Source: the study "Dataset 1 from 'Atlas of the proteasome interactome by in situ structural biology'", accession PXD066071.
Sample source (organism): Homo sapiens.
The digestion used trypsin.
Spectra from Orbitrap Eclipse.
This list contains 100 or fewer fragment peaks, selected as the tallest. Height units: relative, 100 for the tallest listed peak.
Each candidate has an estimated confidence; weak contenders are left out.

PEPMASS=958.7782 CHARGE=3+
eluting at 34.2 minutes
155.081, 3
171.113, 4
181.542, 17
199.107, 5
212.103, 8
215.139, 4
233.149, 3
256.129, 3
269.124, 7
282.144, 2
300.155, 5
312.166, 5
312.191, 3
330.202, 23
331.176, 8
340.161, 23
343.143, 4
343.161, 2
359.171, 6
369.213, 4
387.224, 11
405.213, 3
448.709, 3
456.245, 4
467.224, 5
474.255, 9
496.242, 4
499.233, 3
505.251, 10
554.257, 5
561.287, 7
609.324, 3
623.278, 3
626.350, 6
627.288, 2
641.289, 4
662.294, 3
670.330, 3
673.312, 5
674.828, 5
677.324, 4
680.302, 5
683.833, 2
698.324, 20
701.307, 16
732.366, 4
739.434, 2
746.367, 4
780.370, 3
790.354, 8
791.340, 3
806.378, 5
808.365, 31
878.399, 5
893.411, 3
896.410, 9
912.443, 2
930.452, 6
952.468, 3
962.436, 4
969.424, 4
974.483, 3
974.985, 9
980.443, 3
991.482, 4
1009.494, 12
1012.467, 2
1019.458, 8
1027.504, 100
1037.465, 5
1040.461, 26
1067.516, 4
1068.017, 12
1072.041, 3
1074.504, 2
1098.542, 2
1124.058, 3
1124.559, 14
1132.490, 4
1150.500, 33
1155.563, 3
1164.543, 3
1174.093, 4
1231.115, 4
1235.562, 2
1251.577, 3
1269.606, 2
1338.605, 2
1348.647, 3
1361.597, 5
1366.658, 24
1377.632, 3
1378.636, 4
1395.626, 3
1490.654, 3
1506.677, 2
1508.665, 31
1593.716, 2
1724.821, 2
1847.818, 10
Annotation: 233.15 y2, 330.20 y3, 387.22 y4, 474.26 y5, 561.29 y6, 746.37 y9, 930.45 y11, 1027.50 y12, 1098.54 y13, 1155.56 y14, 1269.61 y16, 1366.66 y17, 1724.82 y21, 405.21 b3, 677.32 b7, 808.37 b8, 962.44 b10, 1019.46 b11, 1150.50 b12, 1361.60 b15, 1508.67 b16, 1847.82 b21, 215.14 y2-18, 312.19 y3-18, 369.21 y4-18, 456.25 y5-18, 912.44 y11-18, 1009.49 y12-18, 1348.65 y17-18, 790.35 b8-18, 791.34 b8-17, 1132.49 b12-18, 1490.65 b16-18, 780.37 a8, 155.08 int PG, 171.11 int PT-28, 199.11 int PT, 212.10 int PGG, 256.13 int GPT, 269.12 int PGGG, 282.14 int PPS, 340.16 int PGGGA, 343.14 int GGMP, 343.16 int SGPT, 359.17 int PGGF, 467.22 int PPSGGA
Potential peptides:
* LYQSAGGMPGGMPGGFPGGGAPPSGGASSGPTI (high, 99%)
Elemental formula: C124H188N34O41S2
Calculated monoisotopic mass: 2873.3113 Da
Precursor error: +0.5 ppm
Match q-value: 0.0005
Observed mass: 2873.313 Da